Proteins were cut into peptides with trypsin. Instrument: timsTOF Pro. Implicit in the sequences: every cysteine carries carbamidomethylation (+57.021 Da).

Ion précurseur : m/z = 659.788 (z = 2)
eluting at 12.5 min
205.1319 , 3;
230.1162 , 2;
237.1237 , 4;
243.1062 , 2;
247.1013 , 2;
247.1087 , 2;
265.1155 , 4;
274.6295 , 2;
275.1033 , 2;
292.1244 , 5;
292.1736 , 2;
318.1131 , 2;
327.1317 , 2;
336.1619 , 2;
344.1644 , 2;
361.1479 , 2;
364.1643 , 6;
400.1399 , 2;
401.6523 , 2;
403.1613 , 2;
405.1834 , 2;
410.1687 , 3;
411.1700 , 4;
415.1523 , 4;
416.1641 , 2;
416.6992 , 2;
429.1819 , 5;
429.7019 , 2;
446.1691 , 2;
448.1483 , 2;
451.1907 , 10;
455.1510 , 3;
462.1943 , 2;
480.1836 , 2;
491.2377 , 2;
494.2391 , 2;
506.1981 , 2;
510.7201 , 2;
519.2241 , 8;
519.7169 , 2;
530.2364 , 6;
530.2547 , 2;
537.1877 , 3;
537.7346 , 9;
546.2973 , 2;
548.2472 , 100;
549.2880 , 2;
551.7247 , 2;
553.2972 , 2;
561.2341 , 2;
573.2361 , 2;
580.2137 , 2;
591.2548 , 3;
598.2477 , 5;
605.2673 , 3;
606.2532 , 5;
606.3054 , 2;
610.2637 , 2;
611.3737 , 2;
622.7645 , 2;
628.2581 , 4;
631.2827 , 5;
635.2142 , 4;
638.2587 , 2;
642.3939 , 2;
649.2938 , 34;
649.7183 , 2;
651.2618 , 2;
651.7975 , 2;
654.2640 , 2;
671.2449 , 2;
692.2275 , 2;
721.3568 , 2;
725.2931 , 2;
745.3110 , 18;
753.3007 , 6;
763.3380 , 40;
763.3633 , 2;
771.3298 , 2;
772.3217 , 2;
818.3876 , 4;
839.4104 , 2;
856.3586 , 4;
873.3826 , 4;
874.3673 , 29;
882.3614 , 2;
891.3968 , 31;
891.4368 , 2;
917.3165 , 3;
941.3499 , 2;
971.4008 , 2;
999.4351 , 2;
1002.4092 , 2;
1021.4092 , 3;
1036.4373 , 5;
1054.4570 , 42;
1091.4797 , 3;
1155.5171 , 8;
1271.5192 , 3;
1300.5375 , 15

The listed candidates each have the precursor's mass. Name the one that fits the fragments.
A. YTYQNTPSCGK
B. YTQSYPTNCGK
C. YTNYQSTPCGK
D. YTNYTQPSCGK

(A)

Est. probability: 0.99
Peak assignments:
  237.1237 a2
  243.1062 internal QN
  247.1087 b2-H2O
  265.1155 b2
  274.6295 y5++
  364.1643 y3
  410.1687 b3-H2O
  446.1691 internal TPSC
  451.1907 y4
  519.2241 y9-NH3++
  530.2364 y5-H2O
  548.2472 y5
  631.2827 y6-H2O
  649.2938 y6
  763.3380 y7
  771.3298 b6
  873.3826 y8-H2O
  874.3673 y8-NH3
  891.3968 y8
  1036.4373 y9-H2O
  1054.4570 y9
  1155.5171 y10